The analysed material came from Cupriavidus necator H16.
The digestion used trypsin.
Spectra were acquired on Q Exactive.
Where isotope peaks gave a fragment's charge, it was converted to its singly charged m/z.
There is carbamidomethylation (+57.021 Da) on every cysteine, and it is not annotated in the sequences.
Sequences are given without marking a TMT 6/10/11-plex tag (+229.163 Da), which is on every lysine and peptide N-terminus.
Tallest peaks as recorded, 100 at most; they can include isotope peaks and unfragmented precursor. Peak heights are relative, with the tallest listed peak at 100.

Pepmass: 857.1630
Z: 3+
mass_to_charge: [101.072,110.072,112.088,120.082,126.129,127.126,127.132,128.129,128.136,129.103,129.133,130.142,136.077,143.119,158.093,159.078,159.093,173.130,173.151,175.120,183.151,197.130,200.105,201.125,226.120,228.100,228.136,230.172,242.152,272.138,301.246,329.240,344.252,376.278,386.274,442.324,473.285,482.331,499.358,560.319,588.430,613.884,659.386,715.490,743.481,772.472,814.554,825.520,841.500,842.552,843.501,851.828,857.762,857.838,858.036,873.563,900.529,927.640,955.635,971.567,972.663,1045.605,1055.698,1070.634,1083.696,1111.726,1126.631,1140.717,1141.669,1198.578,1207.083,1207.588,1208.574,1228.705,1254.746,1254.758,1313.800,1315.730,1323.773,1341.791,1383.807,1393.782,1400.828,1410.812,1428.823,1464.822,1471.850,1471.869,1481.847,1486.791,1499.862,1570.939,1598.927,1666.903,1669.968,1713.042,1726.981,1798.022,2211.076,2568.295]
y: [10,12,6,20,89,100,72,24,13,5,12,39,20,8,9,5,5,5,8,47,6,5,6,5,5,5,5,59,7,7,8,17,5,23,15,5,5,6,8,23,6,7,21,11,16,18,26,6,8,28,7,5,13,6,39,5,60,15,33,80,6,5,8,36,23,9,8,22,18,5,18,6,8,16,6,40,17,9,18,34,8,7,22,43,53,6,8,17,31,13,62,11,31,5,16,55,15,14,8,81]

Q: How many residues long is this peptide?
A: Number of residues: 23.

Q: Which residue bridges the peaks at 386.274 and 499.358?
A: The residue matching the gap of 113.084 is leucine or isoleucine (L/I), residue mass 113.084.

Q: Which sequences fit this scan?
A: RIPFVLQGNSSAVAGALVSAINR (0.99)

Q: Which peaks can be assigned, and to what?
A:
175.120 → y1+
473.285 → y4+
560.319 → y5+
659.386 → y6+
772.472 → y7+
843.501 → y8+
900.529 → y9+
971.567 → y10+
1070.634 → y11+
1141.669 → y12+
1228.705 → y13+
1315.730 → y14+
1486.791 → y16+
386.274 → b1+
499.358 → b2+
743.481 → b4+
842.552 → b5+
955.635 → b6+
1083.696 → b7+
1140.717 → b8+
1254.746 → b9+
1341.791 → b10+
1428.823 → b11+
1499.862 → b12+
1598.927 → b13+
1669.968 → b14+
1726.981 → b15+
1798.022 → b16+
158.093 → y1-NH3+
272.138 → y2-NH3+
482.331 → b2-NH3+
825.520 → b5-NH3+
1323.773 → b10-H2O+
1410.812 → b11-H2O+
1481.847 → b12-H2O+
814.554 → a5+
927.640 → a6+
1055.698 → a7+
1313.800 → a10+
1400.828 → a11+
1471.869 → a12+
1570.939 → a13+
159.078 → internal SA
200.105 → internal AGA
228.136 → internal IN
242.152 → internal LQ
101.072 → imm Q
112.088 → imm R-NH3
120.082 → imm F
230.172 → whole tag
126.129 → reporter ion
127.126 → reporter ion
127.132 → reporter ion
128.129 → reporter ion
128.136 → reporter ion
129.133 → reporter ion
130.142 → reporter ion